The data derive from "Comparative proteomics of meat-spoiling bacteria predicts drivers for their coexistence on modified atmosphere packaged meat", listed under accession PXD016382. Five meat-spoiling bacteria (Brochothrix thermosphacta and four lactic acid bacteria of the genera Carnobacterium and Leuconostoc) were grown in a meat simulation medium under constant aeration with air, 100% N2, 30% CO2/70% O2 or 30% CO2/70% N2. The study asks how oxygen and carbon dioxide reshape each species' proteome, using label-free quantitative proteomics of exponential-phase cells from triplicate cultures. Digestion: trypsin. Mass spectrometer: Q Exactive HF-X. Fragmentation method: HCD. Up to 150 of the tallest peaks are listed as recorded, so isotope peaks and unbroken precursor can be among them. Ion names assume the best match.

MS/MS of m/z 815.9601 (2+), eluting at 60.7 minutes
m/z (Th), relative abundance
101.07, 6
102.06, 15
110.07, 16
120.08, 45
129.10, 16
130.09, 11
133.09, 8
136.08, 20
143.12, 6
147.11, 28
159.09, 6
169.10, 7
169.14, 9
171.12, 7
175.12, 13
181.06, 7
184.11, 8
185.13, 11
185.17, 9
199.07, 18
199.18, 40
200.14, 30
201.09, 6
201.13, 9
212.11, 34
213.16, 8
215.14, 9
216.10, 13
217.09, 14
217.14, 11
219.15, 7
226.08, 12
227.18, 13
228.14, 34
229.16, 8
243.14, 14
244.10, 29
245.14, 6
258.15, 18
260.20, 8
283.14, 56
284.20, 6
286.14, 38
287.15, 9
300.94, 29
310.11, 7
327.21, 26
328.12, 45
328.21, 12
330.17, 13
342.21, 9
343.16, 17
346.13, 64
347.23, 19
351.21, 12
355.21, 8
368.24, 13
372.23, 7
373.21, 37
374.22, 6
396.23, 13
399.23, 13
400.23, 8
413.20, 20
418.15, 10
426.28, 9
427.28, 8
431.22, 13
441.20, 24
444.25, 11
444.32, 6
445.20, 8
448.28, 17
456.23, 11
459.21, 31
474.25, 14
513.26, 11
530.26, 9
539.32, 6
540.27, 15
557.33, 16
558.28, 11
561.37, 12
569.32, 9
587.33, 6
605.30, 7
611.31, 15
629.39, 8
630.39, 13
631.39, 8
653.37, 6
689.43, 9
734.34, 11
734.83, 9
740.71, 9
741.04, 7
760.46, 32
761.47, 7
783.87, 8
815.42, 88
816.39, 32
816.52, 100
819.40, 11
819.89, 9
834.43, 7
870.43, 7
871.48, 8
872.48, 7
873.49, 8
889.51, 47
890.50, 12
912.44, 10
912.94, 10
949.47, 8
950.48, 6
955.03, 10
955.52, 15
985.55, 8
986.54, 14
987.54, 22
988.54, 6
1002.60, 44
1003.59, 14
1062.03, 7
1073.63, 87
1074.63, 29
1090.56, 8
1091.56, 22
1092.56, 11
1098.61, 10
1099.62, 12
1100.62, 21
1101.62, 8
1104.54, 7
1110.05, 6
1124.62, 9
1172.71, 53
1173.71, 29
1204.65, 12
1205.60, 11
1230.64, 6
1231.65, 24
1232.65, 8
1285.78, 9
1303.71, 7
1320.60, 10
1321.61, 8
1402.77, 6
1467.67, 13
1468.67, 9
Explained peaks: y1+ +K at 147.11; y2+ +I at 260.20; y3+ +S at 347.23; y4+ +T at 448.28; y5+ +I at 561.37; y6+ +Q at 689.43; y7+ +A at 760.46; y8+ +E at 889.51; y9+ +L at 1002.60; y10+ +A at 1073.63; y11+ +V at 1172.71; y12+ +I at 1285.78; b2+ +ES at 217.09; b3+ +E at 346.13; b4+ +I at 459.21; b5+ +V at 558.28; y1-H2O+ at 129.10; y1-NH3+ at 130.09; b2-H2O+ at 199.07; b3-H2O+ at 328.12; b4-H2O+ at 441.20; b5-H2O+ at 540.27; b6-H2O+ at 611.31; a1+ at 102.06; a4+ at 431.22; int. IVA at 284.20; int. SEI at 330.17; int. EIV at 342.21; imm. Q at 101.07; y7+ isotope at 761.47; y10+ isotope at 1074.63; y11+ isotope at 1173.71
Rank 1: ESEIVALEAQITSIK 99%
Modifications: none
Formula: C71H123N17O26
Mass error: +14.2 ppm
Share of listed intensity explained: 31%
Cleavages seen: 13 of 14
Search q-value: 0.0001
Precursor neutral mass: 1629.906 Da
Order not fixed by the main ion series: E1-S2